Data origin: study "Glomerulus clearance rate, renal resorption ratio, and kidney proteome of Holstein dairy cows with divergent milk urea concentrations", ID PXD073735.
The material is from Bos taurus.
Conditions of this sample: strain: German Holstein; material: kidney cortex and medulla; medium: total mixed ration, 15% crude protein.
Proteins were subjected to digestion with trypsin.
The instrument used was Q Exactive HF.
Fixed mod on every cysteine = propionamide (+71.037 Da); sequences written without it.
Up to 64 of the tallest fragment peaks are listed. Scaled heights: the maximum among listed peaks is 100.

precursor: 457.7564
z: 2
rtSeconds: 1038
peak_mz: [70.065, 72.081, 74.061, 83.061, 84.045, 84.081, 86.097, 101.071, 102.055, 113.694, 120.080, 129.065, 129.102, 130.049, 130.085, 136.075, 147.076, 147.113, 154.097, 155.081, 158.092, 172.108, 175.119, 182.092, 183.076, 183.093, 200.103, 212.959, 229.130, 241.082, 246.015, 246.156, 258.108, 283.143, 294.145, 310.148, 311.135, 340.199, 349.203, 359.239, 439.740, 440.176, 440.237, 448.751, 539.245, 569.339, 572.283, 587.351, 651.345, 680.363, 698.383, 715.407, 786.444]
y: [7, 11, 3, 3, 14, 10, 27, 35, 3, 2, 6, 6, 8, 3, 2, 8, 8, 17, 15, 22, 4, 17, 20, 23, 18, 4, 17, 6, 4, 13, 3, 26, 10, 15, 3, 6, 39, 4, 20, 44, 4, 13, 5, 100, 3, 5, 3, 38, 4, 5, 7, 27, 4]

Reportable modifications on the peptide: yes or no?
Nope.

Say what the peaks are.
[(175.12, "y1"), (246.16, "y2"), (359.24, "y3"), (587.35, "y5"), (715.41, "y6"), (786.44, "y7"), (200.10, "b2"), (158.09, "y1-NH3"), (229.13, "y2-NH3"), (569.34, "y5-H2O"), (698.38, "y6-NH3"), (349.20, "y6-H2O(2+)"), (182.09, "b2-H2O"), (183.08, "b2-NH3"), (310.15, "b3-H2O"), (311.14, "b3-NH3"), (440.18, "b4-NH3"), (539.25, "b5-NH3"), (651.35, "b6-H2O"), (101.07, "a1"), (172.11, "a2"), (448.75, "precursor-H2O(2+)"), (258.11, "internal QE"), (72.08, "Imm-V"), (84.05, "Imm-E-H2O"), (86.10, "Imm-L/I"), (102.06, "Imm-E")]

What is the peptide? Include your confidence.
1. QAQEVLAR [0.99]

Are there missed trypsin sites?
Zero missed sites.

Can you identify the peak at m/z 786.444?
m/z 786.444 is due to y7, that is, the last 7 residues (AQEVLAR), charge 1+.

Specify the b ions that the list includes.
b2.